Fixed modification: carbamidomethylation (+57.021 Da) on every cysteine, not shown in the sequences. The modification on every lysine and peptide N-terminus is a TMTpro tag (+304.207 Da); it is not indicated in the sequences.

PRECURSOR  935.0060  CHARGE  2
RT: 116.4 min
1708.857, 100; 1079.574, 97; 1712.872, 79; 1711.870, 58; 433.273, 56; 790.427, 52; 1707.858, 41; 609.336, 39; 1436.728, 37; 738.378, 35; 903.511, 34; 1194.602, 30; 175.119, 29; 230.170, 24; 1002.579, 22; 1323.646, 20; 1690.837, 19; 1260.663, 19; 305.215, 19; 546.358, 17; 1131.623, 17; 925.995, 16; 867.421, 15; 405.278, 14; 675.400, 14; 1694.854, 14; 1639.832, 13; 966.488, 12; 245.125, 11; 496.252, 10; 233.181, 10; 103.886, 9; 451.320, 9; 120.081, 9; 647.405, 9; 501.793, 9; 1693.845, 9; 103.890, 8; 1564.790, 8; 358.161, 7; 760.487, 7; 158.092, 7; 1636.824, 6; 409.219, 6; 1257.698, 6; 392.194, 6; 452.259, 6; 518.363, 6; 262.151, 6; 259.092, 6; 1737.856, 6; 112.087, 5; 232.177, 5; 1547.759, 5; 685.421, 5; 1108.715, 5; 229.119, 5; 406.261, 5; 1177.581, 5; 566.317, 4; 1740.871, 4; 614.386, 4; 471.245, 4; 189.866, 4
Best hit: QLEDLVEELSFSR (near certain, 99%)
Modifications: only the fixed ones; Elemental formula: C76[13C]7H134N18[15N]2O28; Precursor error: +6.6 ppm; Share of listed intensity explained: 59%; Source protein: A-kinase anchor protein 9 (AKAP9, Q99996); Organism: Homo sapiens
Interpreted peaks: y1 = 175.119, y2 = 262.151, y3 = 409.219, y4 = 496.252, y5 = 609.336, y6 = 738.378, y7 = 867.421, y8 = 966.488, y9 = 1079.574, y10 = 1194.602, y11 = 1323.646, y12 = 1436.728, b1 = 433.273, b2 = 546.358, b3 = 675.400, b4 = 790.427, b5 = 903.511, b6 = 1002.579, b7 = 1131.623, b8 = 1260.663, y1-NH3 = 158.092, y2-NH3 = 245.125, y3-NH3 = 392.194, y10-NH3 = 1177.581, a1 = 405.278, a2 = 518.363, a3 = 647.405, prec-H2O^2+ = 925.995, internal DL = 229.119, internal EE = 259.092, internal LED = 358.161, internal LEDL = 471.245, Imm-R-NH3 = 112.087, Imm-F = 120.081, tag ion = 305.215

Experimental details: Experimental condition: organism: Homo sapiens; influenza A virus; strain: A549; material: cells; fraction: F13. The sample was digested using trypsin. Fragmentation by HCD.